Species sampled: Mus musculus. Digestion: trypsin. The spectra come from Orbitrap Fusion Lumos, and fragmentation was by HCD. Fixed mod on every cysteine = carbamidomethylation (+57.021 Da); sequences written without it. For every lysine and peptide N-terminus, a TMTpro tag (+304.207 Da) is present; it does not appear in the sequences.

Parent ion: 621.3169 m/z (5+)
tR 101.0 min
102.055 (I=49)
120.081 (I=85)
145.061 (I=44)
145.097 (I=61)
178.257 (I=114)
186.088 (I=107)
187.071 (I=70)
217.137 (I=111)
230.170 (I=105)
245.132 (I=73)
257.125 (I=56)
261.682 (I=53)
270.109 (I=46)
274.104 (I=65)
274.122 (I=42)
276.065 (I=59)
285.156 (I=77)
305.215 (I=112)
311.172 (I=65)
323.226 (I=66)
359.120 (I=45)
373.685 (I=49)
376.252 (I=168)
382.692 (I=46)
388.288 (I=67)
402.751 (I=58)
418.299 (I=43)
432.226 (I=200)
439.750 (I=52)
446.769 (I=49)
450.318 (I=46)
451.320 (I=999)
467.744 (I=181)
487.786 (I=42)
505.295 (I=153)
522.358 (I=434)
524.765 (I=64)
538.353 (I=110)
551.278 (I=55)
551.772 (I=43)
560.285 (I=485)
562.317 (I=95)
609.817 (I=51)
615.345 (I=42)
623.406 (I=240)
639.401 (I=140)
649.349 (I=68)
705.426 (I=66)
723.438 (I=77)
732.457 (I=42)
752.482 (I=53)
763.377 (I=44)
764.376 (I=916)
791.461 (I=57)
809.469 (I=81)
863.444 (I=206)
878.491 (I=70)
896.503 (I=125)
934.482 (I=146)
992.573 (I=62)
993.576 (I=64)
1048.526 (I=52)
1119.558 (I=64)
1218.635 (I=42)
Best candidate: AEGSDVANAVLDGADCIMLSGETAK
How sure: near certain
Formula: C117[13C]14H218N30[15N]4O47S2 | Error: -0.8 ppm | Matched intensity: 64% | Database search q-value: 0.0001 | Protein: Pyruvate kinase PKM (Pkm, P52480) | Protein positions: 343-367 | Protein's organism: Mus musculus | Precursor neutral mass: 3101.548 Da | Order taken from the database: L11-L19, G21-E22
Peak annotations: y1 = 451.320, y2 = 522.358, y2(2+) = 261.682, y3 = 623.406, y5 = 809.469, y6 = 896.503, b1 = 376.252, b2 = 505.295, b3 = 562.317, b4 = 649.349, b5 = 764.376, b6 = 863.444, b7 = 934.482, b8 = 1048.526, b9 = 1119.558, b10 = 1218.635, y5-H2O = 791.461, y6-H2O = 878.491, y6-H2O(2+) = 439.750, internal GS = 145.061, internal AN = 186.088, internal EG = 187.071, internal IM-CO = 217.137, internal IM = 245.132, internal ANA = 257.125, internal EGS = 274.104, internal CI = 274.122, internal DC = 276.065, internal VAN = 285.156, internal DGAD = 359.120, immonium E = 102.055, intact tag = 305.215